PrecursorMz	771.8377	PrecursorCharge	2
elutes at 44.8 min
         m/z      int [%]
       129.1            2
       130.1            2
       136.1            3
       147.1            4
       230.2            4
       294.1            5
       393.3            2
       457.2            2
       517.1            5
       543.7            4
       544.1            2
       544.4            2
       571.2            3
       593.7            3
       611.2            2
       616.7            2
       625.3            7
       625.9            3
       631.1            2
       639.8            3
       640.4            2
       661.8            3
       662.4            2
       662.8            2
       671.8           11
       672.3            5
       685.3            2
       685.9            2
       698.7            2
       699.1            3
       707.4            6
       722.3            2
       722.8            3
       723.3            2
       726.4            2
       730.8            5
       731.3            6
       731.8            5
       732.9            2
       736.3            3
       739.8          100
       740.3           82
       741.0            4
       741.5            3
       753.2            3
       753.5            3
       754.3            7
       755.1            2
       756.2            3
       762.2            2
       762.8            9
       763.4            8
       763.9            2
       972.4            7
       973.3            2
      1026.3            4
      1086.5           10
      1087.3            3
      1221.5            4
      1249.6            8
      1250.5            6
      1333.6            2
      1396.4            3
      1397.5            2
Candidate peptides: {"AEC[Carbamidomethyl]RPAASENYM[Oxidation]K": "confident, 99%"}
PTMs: carbamidomethylation on C3 and oxidation on M12 | Chemical formula: C62H99N19O23S2 | Backbone bonds with an ion: 9 of 12 | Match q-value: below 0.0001 | Protein match: General transcription factor IIF subunit 2 (Gtf2f2, Q8R0A0) | Protein's organism: Mus musculus | Measured neutral mass: 1541.661 Da
Fragment matches:
129.1,y_1-H2O
136.1,immonium Y
147.1,y_1
294.1,y_2
457.2,y_3
517.1,b_4
571.2,y_4
671.8,y_11^2+
685.3,b_6
736.3,y_12^2+
756.2,b_7
762.8,precursor-H2O^2+
972.4,b_9
973.3,b_9 isotope
1086.5,b_10
1221.5,a_11
1249.6,b_11
1250.5,b_11 isotope
1396.4,b_12
1397.5,b_12 isotope

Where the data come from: Organism(s): Mus musculus. Enzyme used for proteolysis: trypsin. MS instrument: Orbitrap Fusion Lumos | fragmentation: HCD. Fragment masses are of low resolution, good to about 0.5 m/z.